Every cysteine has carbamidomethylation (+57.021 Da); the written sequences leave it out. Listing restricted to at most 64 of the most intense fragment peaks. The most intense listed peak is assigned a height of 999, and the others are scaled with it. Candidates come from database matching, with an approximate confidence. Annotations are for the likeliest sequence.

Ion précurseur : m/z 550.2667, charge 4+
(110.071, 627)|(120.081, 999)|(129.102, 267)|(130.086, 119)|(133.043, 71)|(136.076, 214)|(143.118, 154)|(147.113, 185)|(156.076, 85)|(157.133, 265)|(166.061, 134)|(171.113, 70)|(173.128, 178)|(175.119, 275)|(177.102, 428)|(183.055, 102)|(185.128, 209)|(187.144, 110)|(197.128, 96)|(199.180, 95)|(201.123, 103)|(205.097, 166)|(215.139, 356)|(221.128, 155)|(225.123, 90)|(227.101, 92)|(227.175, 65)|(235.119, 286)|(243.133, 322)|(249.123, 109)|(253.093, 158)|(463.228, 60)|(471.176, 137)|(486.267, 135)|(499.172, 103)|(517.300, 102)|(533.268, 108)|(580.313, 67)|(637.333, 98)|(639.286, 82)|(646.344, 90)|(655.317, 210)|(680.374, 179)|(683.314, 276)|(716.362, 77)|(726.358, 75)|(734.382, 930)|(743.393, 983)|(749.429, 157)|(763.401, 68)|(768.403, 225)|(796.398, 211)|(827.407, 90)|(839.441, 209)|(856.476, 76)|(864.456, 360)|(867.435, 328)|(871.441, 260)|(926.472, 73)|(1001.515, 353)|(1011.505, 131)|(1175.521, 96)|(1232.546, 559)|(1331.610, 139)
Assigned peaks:
175.12,y1
637.33,y5
734.38,y6
871.44,y7
1175.52,y10
1232.55,y11
1331.61,y12
683.31,b5
796.40,b6
867.44,b7
533.27,y4-NH3
655.32,a5
768.40,a6
839.44,a7
110.07,imm(H)
120.08,imm(F)
133.04,imm(C(cam))
136.08,imm(Y)
Rank 1: YRDTFLAVGGSCHPSEVFR
Est. probability: 99%
Elemental formula: C97H144N28O29S
Monoisotopic mass: 2197.0375 Da
Mass error: +0.1 ppm
Matched intensity: 43%
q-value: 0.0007
Observed mass: 2197.038 Da

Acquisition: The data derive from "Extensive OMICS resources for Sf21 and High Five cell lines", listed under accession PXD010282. The study covers Spodoptera frugiperda and Trichoplusia ni. Experimental condition: strain: Sf21; material: cells; extract: tryptic peptides, high pH reversed-phase prefractionated; method: MaxQuant Andromeda peak list, HCD FTMS. Proteolysis was carried out with trypsin. Multiply charged fragments may be listed at their singly charged m/z, since the data were charge-deconvoluted.